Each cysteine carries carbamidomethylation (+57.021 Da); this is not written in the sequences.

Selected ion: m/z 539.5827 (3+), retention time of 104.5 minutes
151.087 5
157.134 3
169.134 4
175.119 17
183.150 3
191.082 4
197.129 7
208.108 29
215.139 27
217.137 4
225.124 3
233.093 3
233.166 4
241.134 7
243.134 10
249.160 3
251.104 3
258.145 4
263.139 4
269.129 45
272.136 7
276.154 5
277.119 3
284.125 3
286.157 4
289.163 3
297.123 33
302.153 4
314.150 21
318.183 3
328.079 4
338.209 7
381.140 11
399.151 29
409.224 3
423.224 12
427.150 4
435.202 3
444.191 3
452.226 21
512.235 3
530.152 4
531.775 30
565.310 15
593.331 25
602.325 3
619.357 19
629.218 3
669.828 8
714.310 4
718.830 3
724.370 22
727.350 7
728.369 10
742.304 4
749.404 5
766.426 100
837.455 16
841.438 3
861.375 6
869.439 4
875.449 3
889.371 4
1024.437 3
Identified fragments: 175.119 [y1 +R]; 289.163 [y2 +N]; 452.226 [y3 +Y]; 565.310 [y4 +I]; 728.369 [y5 +Y]; 875.449 [y6 +F]; 669.828 [y10^2]; 530.152 [b4]; 629.218 [b5 +V]; 742.304 [b6 +L]; 889.371 [b7 +F]; 272.136 [y2-17]; 435.202 [y3-17]; 718.830 [y11-17^2]; 251.104 [a2]; 714.310 [a6]; 861.375 [a7]
Peptide call: YDNDVLFYIYNR + a sodium ion in place of a proton (+21.982 Da) (site open) - 90%

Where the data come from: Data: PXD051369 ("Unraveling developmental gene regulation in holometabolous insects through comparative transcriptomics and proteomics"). Organism: Bombyx mori. Conditions of this sample: material: whole animal; time: egg, freshly laid (white); stage: egg. The peptides result from digestion with trypsin. How were the spectra acquired? On Orbitrap Exploris 480, using HCD.